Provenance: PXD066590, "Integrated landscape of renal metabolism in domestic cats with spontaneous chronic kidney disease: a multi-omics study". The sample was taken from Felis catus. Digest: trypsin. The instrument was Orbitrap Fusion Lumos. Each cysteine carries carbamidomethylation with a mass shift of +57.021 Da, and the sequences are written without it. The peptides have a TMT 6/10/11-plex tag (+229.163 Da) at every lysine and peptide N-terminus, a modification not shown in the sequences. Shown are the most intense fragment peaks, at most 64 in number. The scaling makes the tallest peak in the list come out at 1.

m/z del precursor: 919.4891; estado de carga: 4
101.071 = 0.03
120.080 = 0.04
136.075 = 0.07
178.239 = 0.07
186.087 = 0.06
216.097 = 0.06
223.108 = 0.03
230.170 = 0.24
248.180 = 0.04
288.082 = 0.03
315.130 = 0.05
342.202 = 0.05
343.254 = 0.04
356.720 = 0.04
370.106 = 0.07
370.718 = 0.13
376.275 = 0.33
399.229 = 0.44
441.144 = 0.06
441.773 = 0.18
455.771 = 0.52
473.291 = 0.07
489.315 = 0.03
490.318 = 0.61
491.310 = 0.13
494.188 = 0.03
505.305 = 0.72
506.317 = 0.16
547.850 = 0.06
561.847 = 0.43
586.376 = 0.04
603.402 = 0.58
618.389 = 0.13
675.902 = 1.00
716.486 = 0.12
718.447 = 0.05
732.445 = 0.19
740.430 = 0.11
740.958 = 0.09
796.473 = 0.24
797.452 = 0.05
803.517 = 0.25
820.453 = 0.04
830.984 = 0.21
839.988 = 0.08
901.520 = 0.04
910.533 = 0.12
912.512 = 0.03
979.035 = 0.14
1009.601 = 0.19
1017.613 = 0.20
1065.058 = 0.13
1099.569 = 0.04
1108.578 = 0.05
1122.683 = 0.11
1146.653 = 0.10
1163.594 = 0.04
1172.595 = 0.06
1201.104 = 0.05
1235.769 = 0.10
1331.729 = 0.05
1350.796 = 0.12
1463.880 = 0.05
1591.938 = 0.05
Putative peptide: IYPHGLVLLDLQSYDGDSQGQEVDSLLNK (99%)
PTMs: only the fixed ones
Monoisotopic mass: 3673.9245 Da
Error: +0.8 ppm
Share of listed intensity explained: 90%
Cleavages seen: 24 of 28
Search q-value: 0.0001
Organism: Felis catus
Ion assignments: 376.275 is y_1 | 490.318 is y_2 | 603.402 is y_3 | 716.486 is y_4 | 803.517 is y_5 | 1017.613 is y_7 | 1146.653 is y_8 | 1331.729 is y_10 | 343.254 is b_1 | 506.317 is b_2 | 740.430 is b_4 | 370.718 is b_4(2+) | 797.452 is b_5 | 399.229 is b_5(2+) | 910.533 is b_6 | 455.771 is b_6(2+) | 1009.601 is b_7 | 505.305 is b_7(2+) | 1122.683 is b_8 | 561.847 is b_8(2+) | 1235.769 is b_9 | 618.389 is b_9(2+) | 1350.796 is b_10 | 675.902 is b_10(2+) | 1463.880 is b_11 | 732.445 is b_11(2+) | 1591.938 is b_12 | 796.473 is b_12(2+) | 839.988 is b_13(2+) | 979.035 is b_15(2+) | 1065.058 is b_17(2+) | 1108.578 is b_18(2+) | 1172.595 is b_19(2+) | 1201.104 is b_20(2+) | 473.291 is y_2-17 | 586.376 is y_3-17 | 901.520 is y_6-17 | 830.984 is b_13-18(2+) | 912.512 is b_14-18(2+) | 1099.569 is b_18-18(2+) | 1163.594 is b_19-18(2+) | 186.087 is int QG | 216.097 is int QS | 288.082 is int DGD | 315.130 is int GQE | 342.202 is int LLD | 494.188 is int QSYD | 101.071 is imm(Q) | 136.075 is imm(Y) | 230.170 is whole tag